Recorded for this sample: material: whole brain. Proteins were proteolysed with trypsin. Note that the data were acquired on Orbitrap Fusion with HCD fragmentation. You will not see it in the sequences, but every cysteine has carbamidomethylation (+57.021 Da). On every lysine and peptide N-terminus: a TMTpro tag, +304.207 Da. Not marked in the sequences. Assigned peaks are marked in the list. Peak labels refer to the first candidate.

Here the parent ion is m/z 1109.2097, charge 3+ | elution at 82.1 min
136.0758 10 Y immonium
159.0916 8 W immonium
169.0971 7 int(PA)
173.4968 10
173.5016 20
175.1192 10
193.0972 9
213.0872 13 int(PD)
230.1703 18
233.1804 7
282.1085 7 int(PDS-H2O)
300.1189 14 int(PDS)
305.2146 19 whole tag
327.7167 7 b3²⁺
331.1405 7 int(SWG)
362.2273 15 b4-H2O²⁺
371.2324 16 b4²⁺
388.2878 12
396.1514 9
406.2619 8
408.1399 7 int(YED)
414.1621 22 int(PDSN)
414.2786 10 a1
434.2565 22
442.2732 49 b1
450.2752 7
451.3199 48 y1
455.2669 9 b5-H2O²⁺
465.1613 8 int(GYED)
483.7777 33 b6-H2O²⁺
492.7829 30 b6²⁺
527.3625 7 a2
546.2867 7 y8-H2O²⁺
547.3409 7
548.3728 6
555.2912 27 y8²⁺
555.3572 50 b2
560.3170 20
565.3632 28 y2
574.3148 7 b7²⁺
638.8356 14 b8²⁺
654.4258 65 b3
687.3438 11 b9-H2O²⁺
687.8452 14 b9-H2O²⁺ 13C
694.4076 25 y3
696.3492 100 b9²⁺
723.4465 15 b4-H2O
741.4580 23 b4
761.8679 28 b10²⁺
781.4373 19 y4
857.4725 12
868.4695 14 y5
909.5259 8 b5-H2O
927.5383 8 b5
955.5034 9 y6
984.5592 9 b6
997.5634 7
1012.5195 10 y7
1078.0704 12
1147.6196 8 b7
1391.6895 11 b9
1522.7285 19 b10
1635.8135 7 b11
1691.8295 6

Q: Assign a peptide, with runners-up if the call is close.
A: HIVSWGYEDMLPAPDSNPGSSSENK
Confidence in the match: 0.99

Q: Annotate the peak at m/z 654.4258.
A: You are looking at b3 at m/z 654.4258, which corresponds to the first 3 residues (HIV), charge 1+.

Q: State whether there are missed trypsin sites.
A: Zero missed sites.

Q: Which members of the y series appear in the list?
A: y1, y2, y3, y4, y5, y6, y7 and y8.

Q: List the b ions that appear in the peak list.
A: b1, b2, b3, b4, b5, b6, b7, b8, b9, b10 and b11.